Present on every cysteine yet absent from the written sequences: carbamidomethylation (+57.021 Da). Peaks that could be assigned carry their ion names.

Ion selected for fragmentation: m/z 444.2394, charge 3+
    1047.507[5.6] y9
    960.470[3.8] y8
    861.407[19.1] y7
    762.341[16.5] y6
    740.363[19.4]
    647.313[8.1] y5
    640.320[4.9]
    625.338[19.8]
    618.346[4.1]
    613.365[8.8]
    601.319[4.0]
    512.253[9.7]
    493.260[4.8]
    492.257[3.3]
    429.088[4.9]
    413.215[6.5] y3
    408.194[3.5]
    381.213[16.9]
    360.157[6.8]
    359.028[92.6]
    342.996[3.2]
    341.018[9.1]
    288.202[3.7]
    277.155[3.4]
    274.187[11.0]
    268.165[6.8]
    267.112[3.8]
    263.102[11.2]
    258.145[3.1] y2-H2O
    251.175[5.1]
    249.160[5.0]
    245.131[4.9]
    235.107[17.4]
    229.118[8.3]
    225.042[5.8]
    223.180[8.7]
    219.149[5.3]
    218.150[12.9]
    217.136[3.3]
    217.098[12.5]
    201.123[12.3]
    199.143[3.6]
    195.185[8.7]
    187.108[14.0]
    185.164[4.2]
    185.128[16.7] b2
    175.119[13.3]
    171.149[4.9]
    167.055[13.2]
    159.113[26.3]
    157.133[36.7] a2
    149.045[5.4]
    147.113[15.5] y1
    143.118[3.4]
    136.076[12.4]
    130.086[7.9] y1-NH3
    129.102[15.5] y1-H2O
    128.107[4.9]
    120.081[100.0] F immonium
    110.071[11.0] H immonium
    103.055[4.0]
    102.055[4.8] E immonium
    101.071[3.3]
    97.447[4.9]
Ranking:
  ALVSVVDSFHEK 0.99
Mods: none | Species: Mus musculus | Stretches of unproven order: A1-L2, S8-F9, H10-E11

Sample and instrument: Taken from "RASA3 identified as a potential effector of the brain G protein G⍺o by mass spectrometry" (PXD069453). The biological material was derived from Mus musculus. Sample conditions: material: whole brain lysate immunoprecipitate; treatment: anti-Gαo IP, GDP; dose: 100 µM nucleotide; extract: gel plug in-gel tryptic digest. Digestion protease: trypsin. The spectra come from Q Exactive Plus, and fragmentation was by HCD.